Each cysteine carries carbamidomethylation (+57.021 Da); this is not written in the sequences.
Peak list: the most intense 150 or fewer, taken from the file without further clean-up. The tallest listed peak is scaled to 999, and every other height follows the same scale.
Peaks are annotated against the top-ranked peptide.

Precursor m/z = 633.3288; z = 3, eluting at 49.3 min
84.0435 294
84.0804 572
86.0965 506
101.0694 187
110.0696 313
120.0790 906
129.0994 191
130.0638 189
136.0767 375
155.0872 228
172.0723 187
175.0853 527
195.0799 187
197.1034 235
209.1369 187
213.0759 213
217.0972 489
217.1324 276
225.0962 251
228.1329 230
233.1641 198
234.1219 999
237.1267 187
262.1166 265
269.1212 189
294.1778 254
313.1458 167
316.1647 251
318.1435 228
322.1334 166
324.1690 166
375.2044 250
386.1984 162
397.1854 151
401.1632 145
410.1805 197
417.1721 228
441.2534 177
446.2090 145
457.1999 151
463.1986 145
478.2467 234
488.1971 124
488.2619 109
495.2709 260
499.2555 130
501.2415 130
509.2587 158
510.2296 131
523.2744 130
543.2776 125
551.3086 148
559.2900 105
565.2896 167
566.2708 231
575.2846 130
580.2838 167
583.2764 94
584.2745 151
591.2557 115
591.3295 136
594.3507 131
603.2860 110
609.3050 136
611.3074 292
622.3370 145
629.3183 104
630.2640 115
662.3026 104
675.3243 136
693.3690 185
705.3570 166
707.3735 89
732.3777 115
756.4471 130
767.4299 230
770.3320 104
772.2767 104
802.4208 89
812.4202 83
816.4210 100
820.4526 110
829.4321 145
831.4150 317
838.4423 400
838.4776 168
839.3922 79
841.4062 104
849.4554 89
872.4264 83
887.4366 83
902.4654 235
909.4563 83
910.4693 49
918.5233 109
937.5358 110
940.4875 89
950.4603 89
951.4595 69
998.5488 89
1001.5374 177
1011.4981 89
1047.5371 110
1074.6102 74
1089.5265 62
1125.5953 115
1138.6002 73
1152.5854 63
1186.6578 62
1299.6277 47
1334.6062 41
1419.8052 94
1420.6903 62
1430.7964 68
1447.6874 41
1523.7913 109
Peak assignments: 294.1778 is y2 +FK, 441.2534 is y3 +F, 675.3243 is y5 +SM[Oxidation], 831.4150 is y7 +GV, 902.4654 is y8 +A, 1001.5374 is y9 +V, 501.2415 is y9++, 1138.6002 is y10 +H, 1523.7913 is y14, 262.1166 is b2 +NF, 375.2044 is b3 +I, 838.4423 is y8-CH4SO, 937.5358 is y9-CH4SO, 234.1219 is a2, 228.1329 is int(VAG), 324.1690 is int(SHV), 410.1805 is int(ANSH), 84.0804 is immonium K-NH3, 86.0965 is immonium L/I, 110.0696 is immonium H, 120.0790 is immonium F
Leading candidate: NFILANSHVAGVSM[Oxidation]FFK
Conf.: confident, 99%
Calculated monoisotopic mass: 1896.9556 Da
Error: +4.7 ppm
Explained intensity: 31%
Bonds covered: 9 of 16
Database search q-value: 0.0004
Measured neutral mass: 1896.965 Da
Order taken from the database: N1-F2, L4-S7, G11-V12, S13-M14, F16-K17

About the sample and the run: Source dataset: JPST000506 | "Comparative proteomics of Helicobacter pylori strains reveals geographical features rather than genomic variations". Experimental condition: organism: Helicobacter pylori. Enzyme: trypsin.